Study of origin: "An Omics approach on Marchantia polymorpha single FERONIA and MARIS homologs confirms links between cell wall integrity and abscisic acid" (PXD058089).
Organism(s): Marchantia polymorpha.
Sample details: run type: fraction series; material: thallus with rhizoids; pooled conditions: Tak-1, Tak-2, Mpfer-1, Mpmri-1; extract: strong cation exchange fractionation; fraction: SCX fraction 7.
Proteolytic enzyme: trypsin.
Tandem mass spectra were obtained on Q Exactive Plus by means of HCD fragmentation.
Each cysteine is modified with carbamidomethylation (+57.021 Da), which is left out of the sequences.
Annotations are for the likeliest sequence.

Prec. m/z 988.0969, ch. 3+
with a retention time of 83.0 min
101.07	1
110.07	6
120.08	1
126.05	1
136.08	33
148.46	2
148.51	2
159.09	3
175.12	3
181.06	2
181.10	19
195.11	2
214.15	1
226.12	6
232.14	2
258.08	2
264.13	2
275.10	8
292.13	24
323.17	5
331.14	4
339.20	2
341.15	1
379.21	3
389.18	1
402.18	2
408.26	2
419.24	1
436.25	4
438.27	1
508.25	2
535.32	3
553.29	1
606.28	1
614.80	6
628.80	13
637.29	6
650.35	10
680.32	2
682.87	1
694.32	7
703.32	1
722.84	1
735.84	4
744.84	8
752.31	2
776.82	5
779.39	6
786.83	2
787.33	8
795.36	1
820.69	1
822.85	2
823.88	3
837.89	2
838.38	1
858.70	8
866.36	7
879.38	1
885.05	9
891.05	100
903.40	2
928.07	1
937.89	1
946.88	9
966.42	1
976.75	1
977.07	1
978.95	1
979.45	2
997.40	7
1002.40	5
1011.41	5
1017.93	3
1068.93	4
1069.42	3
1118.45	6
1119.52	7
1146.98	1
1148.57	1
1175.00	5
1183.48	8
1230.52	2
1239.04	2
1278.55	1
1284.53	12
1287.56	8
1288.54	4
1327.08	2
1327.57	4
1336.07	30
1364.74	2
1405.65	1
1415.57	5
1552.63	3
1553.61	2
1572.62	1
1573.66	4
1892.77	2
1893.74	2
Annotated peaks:
y1 175.12
y2 232.14
y3 379.21
y4 508.25
y5 637.29
y7 866.36
y8 997.40
y9 1183.48
y10 1284.53
y11 1415.57
y12 1552.63
y12++ 776.82
y15 1892.77
y15++ 946.88
y16++ 1011.41
y17++ 1068.93
y18++ 1118.45
y19++ 1175.00
y21++ 1287.56
y21+++ 858.70
y22++ 1336.07
y22+++ 891.05
b2 292.13
b3 389.18
y15-H2O++ 937.89
y16-H2O++ 1002.40
y20-NH3++ 1230.52
y21-H2O++ 1278.55
y22-H2O++ 1327.08
y22-NH3++ 1327.57
b2-NH3 275.10
a2 264.13
PP internal 195.11
QP internal 226.12
QPP internal 323.17
PQI internal 339.20
PQD internal 341.15
PPQI internal 436.25
PQIV internal 438.27
PPQIV internal 535.32
PQIVD internal 553.29
PPQIVD internal 650.35
immonium Q 101.07
immonium H 110.07
immonium F 120.08
immonium Y 136.08
immonium W 159.09
Best candidate: YQPPQIVDEPQDHMTWMNDEEFGR, probability 0.99
Modifications: none
Theoretical neutral mass: 2961.2698 Da
Precursor error: -0.3 ppm
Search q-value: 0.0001
Protein: Lipoxygenase (AXG93_2507s1220, A0A176W5K5)
Species: Marchantia polymorpha
Precursor neutral mass: 2961.269 Da
Order taken from the database: Y1-Q2, P4-Q5, P10-D12, N18-D19